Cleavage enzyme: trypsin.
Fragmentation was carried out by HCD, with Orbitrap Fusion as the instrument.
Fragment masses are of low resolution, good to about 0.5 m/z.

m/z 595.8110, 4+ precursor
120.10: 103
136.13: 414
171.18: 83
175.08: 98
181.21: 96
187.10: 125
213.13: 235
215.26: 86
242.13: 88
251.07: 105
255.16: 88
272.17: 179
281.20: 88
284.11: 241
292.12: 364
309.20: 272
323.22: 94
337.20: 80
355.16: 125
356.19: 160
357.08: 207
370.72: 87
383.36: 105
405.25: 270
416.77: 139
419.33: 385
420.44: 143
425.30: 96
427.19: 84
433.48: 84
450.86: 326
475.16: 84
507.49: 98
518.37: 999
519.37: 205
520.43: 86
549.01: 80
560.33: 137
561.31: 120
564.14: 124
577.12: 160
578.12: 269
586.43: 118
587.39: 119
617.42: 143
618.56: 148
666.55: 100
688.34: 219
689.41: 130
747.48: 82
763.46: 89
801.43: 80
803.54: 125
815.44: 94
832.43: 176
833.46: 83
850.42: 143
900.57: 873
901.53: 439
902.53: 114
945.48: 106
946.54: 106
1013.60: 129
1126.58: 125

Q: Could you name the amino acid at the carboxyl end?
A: That is arginine (R).

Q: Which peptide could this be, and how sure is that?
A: LTMSTDNSIYQLLPDAVVFPR - 0.99

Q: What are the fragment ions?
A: 175.08: y1, 272.17: y2, 419.33: y3, 518.37: y4, 617.42: y5, 309.20: y5^2+, 688.34: y6, 803.54: y7, 900.57: y8, 450.86: y8^2+, 1013.60: y9, 507.49: y9^2+, 215.26: b2, 763.46: b7, 850.42: b8, 1126.58: b10, 255.16: y2-NH3, 801.43: y14-NH3^2+, 832.43: b8-H2O, 945.48: b9-H2O, 405.25: a4, 564.14: y10^2+ or b10^2+, 120.10: imm F, 136.13: imm Y, 420.44: y3 isotope, 519.37: y4 isotope, 833.46: b8-H2O isotope, 901.53: y8 isotope

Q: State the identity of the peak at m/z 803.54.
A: The m/z 803.54 peak is y7, meaning the last 7 residues (DAVVFPR), charge 1+.

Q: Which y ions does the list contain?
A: y1, y2, y3, y4, y5, y6, y7, y8 and y9.